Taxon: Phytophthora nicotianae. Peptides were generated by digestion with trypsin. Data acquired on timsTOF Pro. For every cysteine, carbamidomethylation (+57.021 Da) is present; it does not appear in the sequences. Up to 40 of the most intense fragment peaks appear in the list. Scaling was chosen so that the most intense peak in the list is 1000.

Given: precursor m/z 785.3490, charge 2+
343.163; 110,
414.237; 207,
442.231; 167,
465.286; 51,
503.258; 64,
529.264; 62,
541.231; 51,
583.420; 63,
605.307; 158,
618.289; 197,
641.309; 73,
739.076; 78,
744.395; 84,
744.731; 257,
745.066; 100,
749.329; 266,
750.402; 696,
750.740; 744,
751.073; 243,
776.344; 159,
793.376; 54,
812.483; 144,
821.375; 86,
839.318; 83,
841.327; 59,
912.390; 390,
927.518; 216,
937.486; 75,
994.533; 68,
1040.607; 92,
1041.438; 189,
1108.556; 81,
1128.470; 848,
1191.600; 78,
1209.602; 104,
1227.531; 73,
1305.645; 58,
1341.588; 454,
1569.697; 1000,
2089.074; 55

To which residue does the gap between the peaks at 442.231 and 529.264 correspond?
Observed 87.033, residue mass 87.032, matched to serine (S).

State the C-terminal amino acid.
R = arginine.

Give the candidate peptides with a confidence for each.
DLGGVSEYMDGGDVR (confidence 0.99)

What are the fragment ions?
503.258 -> y5; 618.289 -> y6; 749.329 -> y7; 912.390 -> y8; 1041.438 -> y9; 1128.470 -> y10; 1227.531 -> y11; 1341.588 -> y13; 343.163 -> b4; 442.231 -> b5; 529.264 -> b6; 821.375 -> b8; 414.237 -> a5; 793.376 -> a8; 776.344 -> precursor-H2O 2+; 1569.697 -> precursor

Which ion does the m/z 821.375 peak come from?
At m/z 821.375 the ion is b8, which denotes the first 8 residues (DLGGVSEY), charge 1+.

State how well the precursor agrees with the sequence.
Calculated m/z 785.3461 implies an error of +3.7 ppm.